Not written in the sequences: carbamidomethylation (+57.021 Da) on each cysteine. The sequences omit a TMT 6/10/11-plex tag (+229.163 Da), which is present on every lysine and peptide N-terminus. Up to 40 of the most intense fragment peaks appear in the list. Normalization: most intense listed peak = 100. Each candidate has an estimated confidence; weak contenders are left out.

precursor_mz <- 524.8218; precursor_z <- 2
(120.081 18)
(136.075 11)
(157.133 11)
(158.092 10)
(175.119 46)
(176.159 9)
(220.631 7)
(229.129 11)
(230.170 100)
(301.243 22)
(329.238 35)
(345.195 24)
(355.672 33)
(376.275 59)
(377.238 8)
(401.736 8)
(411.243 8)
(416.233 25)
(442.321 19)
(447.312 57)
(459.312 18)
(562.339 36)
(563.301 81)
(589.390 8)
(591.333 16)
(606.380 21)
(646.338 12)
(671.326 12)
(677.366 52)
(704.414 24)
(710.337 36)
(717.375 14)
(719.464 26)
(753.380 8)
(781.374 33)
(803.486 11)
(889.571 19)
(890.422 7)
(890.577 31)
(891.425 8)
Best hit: DVFLVAR
Posterior probability: 0.99
Chemical formula: C46[13C]4H82N11[15N]O12
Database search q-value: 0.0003
Precursor neutral mass: 1047.629 Da
Assignments: 175.119 (y1 +R) | 345.195 (b1 +D) | 591.333 (b3 +VF) | 704.414 (b4 +L) | 803.486 (b5 +V) | 158.092 (y1-NH3) | 229.129 (y2-NH3) | 120.081 (Imm-F) | 230.170 (whole tag)
Likely interfering peptide: ADFM(ox)ALDDAK [z=3] - 376.275 (y1) | 416.233 (b2) | 447.312 (y2) | 562.339 (y3) | 563.301 (b3) | 677.366 (y4) | 710.337 (b4) | 781.374 (b5)

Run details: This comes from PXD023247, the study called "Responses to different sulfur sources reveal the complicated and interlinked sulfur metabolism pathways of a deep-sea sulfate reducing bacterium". The biological source of the sample is Oceanidesulfovibrio marinus. Recorded for this sample: run type: fraction series; strain: CS1; material: cells. The proteins were cleaved with trypsin. MS2 spectra: HCD, acquired on Q Exactive Plus.